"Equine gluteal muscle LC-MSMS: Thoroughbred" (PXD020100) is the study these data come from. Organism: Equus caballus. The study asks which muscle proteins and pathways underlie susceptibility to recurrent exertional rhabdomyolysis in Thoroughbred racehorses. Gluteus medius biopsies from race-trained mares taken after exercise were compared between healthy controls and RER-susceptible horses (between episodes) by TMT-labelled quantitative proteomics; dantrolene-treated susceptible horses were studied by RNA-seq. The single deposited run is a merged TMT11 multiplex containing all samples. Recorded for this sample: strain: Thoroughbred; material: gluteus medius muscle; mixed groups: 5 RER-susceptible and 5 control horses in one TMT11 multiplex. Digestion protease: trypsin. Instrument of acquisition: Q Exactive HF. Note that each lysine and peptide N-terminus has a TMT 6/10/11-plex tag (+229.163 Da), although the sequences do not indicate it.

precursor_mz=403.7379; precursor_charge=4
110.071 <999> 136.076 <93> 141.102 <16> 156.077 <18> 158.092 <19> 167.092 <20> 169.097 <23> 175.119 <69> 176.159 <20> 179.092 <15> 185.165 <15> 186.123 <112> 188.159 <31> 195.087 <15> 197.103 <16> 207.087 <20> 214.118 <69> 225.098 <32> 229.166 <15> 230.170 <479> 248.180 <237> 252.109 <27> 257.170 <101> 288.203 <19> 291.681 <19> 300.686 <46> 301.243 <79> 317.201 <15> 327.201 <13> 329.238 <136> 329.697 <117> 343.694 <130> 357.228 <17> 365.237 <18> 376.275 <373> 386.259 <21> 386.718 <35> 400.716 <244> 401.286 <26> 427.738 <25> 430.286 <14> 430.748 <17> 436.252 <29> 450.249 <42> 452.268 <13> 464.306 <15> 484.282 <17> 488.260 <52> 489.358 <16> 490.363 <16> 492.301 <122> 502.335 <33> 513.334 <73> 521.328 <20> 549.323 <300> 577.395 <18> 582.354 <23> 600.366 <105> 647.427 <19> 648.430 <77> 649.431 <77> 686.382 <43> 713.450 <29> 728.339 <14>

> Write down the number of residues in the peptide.
The peptide has 10 residues.

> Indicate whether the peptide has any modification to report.
No modifications to list.

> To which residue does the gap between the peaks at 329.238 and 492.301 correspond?
Measured gap 163.063 versus residue mass 163.063: a match to tyrosine (Y).

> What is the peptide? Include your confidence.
{"VYGHNVISHK": 0.99}

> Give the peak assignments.
376.28  y1
513.33  y2
257.17  y2^2+
600.37  y3
300.69  y3^2+
713.45  y4
357.23  y4^2+
329.24  b1
492.30  b2
549.32  b3
686.38  b4
343.69  b4^2+
400.72  b5^2+
450.25  b6^2+
582.35  y3-H2O
291.68  y3-H2O^2+
301.24  a1
464.31  a2
521.33  a3
167.09  internal GH-CO
186.12  internal NV-CO
195.09  internal GH
197.10  internal SH-CO
207.09  internal SH-H2O
214.12  internal NV
225.10  internal SH
252.11  internal HN
327.20  internal NVI
110.07  immonium H
136.08  immonium Y
230.17  tag ion

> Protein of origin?
Kelch-like protein 41 (KLHL41, F6W4S0), residues 461 to 470.